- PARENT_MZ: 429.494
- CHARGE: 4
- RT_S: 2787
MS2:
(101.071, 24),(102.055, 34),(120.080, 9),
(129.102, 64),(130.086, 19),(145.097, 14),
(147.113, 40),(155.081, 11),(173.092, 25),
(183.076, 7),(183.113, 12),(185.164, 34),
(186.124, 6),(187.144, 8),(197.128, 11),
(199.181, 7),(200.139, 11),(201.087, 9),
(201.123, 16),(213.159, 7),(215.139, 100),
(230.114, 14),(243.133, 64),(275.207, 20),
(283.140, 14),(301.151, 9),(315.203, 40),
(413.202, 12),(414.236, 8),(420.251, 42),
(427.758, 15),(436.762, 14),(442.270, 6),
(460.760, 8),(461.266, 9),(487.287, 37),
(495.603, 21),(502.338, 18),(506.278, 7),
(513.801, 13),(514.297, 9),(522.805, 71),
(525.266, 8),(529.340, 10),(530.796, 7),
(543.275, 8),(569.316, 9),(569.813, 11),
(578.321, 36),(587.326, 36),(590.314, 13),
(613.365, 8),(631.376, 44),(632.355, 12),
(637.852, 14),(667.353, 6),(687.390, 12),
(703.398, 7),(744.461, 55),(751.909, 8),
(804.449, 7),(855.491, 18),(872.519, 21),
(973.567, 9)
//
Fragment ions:
- y_1, 147.113
- y_4, 461.266
- y_5, 590.314
- y_6, 703.398
- y_7, 804.449
- y_12^2, 637.852
- y_13^2, 687.390
- y_14^2, 751.909
- b_2, 213.159
- y_1-18, 129.102
- y_1-17, 130.086
- y_2-18, 186.124
- a_2, 185.164
- imm. E, 102.055
Sequence: VIEVGKEGVTIEKEGK (confidence 90%)
PTMs: none | Molecular formula: C75H131N19O26 | Theoretical neutral mass: 1713.9513 Da | Intensity explained: 21%
Looks chimeric with: LEATQLENIKK [z=3] - b_2 243.133, y_2 275.207, y_4 502.338, b_5 543.275, y_5 631.376, y_6 744.461, y_7 872.519, y_8 973.567

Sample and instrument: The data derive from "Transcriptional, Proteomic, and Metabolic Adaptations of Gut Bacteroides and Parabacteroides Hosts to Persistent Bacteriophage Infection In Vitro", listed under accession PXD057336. Proteolytic enzyme: trypsin. Tandem mass spectra were obtained on Orbitrap Exploris 480 by means of HCD fragmentation.